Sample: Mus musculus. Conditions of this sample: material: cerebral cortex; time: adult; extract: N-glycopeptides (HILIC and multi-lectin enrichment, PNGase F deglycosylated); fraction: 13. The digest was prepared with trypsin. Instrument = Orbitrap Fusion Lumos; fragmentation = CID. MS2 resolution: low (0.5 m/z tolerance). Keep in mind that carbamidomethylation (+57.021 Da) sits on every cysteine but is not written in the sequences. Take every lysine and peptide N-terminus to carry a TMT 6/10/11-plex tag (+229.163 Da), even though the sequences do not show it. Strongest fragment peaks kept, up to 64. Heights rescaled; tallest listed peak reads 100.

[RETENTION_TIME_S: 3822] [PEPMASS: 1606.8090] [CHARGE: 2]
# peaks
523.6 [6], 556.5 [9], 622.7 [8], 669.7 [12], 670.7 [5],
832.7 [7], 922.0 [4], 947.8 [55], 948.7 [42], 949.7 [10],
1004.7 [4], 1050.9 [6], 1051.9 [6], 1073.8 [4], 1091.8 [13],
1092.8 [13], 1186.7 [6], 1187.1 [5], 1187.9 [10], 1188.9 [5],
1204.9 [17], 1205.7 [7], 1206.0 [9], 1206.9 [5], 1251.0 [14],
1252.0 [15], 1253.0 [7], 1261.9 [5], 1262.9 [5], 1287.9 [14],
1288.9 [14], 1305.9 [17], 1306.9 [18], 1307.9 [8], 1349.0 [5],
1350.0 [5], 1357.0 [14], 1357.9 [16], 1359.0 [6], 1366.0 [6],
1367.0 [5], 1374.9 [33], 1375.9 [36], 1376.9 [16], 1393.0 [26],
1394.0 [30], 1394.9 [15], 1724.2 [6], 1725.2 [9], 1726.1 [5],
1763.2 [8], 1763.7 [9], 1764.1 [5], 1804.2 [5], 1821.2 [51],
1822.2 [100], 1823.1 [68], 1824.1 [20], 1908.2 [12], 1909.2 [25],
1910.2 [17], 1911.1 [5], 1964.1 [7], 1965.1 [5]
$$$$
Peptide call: YYIYN[+0.9840]GSLTSPPCTDTVEWIVFK
Reliability: strong
Next best: none
PTMs: deamidation on N5 | Calculated monoisotopic mass: 3211.6193 Da | Share of listed intensity explained: 50% | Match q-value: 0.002 | From protein: Receptor-type tyrosine-protein phosphatase zeta (Ptprz1, B9EKR1) | Residues: 228-250 | Taxon: Mus musculus | Measured neutral mass: 3211.603 Da | Stretches of unproven order: Y1-Y2, P12-T14, T16-V17, W19-I20, F22-K23
Annotation:
523.6: y_2
622.7: y_3
922.0: y_5
1050.9: y_6
1251.0: y_8
1366.0: y_9
1724.2: y_12
1821.2: y_13
1908.2: y_14
556.5: b_2
669.7: b_3
832.7: b_4
947.8: b_5
1004.7: b_6
1091.8: b_7
1204.9: b_8
1305.9: b_9
1393.0: b_10
1349.0: y_9-NH3
1804.2: y_13-NH3
1073.8: b_7-H2O
1186.7: b_8-H2O
1187.9: b_8-NH3
1287.9: b_9-H2O
1288.9: b_9-NH3
1374.9: b_10-H2O
1375.9: b_10-NH3
670.7: b_3 13C
948.7: b_5 13C
1188.9: b_8-NH3 13C
1350.0: y_9-NH3 13C
1367.0: y_9 13C
1376.9: b_10-NH3 13C